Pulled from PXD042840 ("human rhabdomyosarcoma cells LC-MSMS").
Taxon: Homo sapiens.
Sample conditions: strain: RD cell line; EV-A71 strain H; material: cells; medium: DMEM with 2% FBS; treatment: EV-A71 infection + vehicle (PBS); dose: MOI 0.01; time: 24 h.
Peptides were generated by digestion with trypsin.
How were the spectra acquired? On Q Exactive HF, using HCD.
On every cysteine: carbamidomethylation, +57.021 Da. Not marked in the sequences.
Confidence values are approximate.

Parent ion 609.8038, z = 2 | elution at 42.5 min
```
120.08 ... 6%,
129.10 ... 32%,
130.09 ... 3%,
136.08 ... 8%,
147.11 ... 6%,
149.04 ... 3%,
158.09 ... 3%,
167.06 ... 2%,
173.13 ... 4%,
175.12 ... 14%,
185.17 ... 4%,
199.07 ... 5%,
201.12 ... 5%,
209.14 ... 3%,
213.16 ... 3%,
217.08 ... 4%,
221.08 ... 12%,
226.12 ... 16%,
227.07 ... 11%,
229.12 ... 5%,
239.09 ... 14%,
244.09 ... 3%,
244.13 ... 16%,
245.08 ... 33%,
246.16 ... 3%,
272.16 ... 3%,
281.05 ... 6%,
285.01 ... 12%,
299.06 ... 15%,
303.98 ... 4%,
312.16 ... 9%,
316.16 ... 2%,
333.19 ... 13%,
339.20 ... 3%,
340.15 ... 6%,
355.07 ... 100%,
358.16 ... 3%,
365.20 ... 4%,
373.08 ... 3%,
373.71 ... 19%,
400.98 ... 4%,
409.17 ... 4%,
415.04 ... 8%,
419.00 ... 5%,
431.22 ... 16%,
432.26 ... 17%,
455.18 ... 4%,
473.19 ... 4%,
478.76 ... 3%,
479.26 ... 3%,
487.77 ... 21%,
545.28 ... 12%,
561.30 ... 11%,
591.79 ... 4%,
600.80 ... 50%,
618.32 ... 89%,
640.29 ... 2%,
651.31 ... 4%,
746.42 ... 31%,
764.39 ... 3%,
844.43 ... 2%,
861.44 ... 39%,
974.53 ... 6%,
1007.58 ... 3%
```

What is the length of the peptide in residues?
It has 11 residues.

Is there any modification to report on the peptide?
No, there is none to report.

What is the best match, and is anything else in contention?
EDIDKGEVSAR
Chance of being right: 99%

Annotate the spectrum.
y1-NH3 at 158.09 | y1 at 175.12 | DI-CO internal at 201.12 | a2 at 217.08 | b2-H2O at 227.07 | DI internal at 229.12 | DK internal at 244.13 | b2 at 245.08 | y2 at 246.16 | y3-NH3 at 316.16 | y3 at 333.19 | b3-H2O at 340.15 | b3 at 358.16 | y7-NH3++ at 365.20 | y7++ at 373.71 | y8++ at 431.22 | y4 at 432.26 | b4-H2O at 455.18 | b4 at 473.19 | y9-H2O++ at 478.76 | y9++ at 487.77 | y10++ at 545.28 | y5 at 561.30 | precursor-H2O++ at 600.80 | y6 at 618.32 | b6-H2O at 640.29 | y7 at 746.42 | y8 at 861.44 | y9 at 974.53

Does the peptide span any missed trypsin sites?
1, namely after K5.

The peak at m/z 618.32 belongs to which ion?
m/z 618.32: y6, the last 6 residues (GEVSAR), charge 1+.

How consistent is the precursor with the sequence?
The calculated m/z equals 609.8017; accordingly, the error equals +3.5 ppm.